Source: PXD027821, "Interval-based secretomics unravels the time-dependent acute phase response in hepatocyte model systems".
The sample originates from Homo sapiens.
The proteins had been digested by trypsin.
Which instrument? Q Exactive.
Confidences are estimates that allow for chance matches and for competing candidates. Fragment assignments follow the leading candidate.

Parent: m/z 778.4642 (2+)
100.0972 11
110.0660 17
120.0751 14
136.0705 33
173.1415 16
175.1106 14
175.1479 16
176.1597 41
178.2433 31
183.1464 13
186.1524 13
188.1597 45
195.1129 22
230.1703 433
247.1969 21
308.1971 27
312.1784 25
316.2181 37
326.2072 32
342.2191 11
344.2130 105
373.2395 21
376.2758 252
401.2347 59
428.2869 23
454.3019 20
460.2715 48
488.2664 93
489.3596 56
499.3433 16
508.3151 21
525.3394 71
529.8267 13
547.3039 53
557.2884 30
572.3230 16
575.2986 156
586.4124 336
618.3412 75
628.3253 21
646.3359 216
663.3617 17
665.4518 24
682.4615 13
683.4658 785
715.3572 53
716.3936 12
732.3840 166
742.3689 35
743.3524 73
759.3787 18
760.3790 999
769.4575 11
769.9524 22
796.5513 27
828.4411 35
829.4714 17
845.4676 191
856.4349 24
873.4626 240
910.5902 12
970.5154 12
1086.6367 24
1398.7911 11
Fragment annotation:
  195.11 int PP
  230.17 tag ion
  308.20 int IPP
  316.22 a1
  344.21 b1
  373.24 a2
  376.28 y1
  401.23 b2
  460.27 a3
  488.27 b3
  489.36 y2
  547.30 a4
  557.29 b4-18
  575.30 b4
  586.41 y3
  618.34 a5
  628.33 b5-18
  646.34 b5
  665.45 y4-18
  683.47 y4
  732.38 a6
  742.37 b6-18
  743.35 b6-17
  760.38 b6
  769.46 precursor-18^2+
  769.95 precursor-17^2+
  796.55 y5
  845.47 a7
  856.43 b7-17
  873.46 b7
  910.59 y6
  970.52 b8
Call: (tmt)-NGSSANIPPLK(tmt)
Confidence: 0.99
Formula: C63[13C]8H120N16[15N]2O20
Monoisotopic mass: 1554.9135 Da
Matched intensity: 86%
Backbone bonds with an ion: 10 of 10
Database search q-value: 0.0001
From protein: Clustered mitochondria protein homolog (CLUH, O75153)
Neutral mass: 1554.914 Da